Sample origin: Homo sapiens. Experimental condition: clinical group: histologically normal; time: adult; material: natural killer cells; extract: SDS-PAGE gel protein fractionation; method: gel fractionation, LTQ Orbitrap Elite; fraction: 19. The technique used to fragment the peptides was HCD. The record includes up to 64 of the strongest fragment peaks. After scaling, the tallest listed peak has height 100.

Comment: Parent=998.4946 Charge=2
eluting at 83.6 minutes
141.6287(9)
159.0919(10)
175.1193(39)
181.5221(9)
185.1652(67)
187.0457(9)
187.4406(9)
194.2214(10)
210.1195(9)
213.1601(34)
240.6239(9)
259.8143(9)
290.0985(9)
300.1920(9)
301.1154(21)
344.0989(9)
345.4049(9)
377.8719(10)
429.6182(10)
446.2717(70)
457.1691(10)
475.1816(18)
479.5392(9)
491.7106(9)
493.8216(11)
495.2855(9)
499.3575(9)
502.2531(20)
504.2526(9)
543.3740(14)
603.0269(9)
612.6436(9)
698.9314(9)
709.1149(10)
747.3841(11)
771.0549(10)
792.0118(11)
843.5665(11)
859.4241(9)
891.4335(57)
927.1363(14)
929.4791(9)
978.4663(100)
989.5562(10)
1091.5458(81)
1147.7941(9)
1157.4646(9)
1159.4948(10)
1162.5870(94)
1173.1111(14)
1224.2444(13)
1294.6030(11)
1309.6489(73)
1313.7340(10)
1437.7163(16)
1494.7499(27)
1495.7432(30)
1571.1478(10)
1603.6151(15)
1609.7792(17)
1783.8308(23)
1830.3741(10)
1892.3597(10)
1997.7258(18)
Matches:
1. VISSDGQFALSGSWDGTLR | almost certain
Precursor error: +2.4 ppm; Explained intensity: 64%; Backbone bonds with an ion: 13 of 18; Source protein: Small ribosomal subunit protein RACK1 (RACK1, P63244); Protein's organism: Homo sapiens; Neutral mass: 1994.975 Da; Stretches of unproven order: V1-I2, F8-A9, W14-D15, G16-L18
Annotation: 159.09 Imm-W | 175.12 y1 | 185.17 a2 | 213.16 b2 | 290.10 internal SSD | 300.19 b3 | 301.12 internal DGQ | 446.27 y4 | 502.25 b5 | 747.38 y6 | 891.43 y8 | 978.47 y9 | 1091.55 y10 | 1162.59 b12 | 1309.65 y12 | 1437.72 y13 | 1494.75 y14 | 1495.74 y14 isotope | 1609.78 y15 | 1783.83 y17